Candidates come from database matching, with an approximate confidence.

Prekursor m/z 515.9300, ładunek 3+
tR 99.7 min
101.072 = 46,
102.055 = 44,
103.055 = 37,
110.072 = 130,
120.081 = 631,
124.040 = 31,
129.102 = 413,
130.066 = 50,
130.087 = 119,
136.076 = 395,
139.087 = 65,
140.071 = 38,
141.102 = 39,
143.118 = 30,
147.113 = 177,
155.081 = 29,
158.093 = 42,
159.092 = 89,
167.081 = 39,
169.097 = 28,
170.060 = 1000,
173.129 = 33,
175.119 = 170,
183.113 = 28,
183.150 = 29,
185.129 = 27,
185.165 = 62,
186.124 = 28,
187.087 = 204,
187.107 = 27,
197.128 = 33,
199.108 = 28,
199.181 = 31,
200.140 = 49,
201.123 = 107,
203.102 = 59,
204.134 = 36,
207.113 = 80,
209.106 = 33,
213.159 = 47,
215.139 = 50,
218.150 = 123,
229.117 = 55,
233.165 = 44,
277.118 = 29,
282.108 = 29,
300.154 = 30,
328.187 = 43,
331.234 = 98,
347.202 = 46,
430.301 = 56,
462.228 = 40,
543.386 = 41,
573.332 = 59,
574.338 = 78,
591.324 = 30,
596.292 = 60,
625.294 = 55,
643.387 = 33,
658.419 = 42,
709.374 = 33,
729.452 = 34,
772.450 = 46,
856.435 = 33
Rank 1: (+42.01)-WKDTDEADLVLAK
Probability: 0.98
Modifications: acetylation on the N-terminus | Explained intensity: 24% | Protein: Chromobox protein homolog 5 (CBX5, P45973) | Position in protein: 142-154 | Organism: Homo sapiens | Residues whose order the peaks leave open: W1-E6
Annotation: Imm-E 102.055, y(1)-H2O 129.102, y(1)-NH3 130.087, y(1) 147.113, Imm-W 159.092, y(2)-H2O 200.140, y(2)-NH3 201.123, y(2) 218.150, y(3) 331.234, y(4) 430.301, y(5) 543.386, y(6) 658.419, y(7) 729.452

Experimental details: The material is from Homo sapiens. Experimental condition: material: primary fibroblasts; treatment: untreated control; extract: cytoplasmic fraction; method: LC-MS/MS data-dependent, Q Exactive, label-free. Proteolysis was carried out with trypsin. Fragmentation | HCD.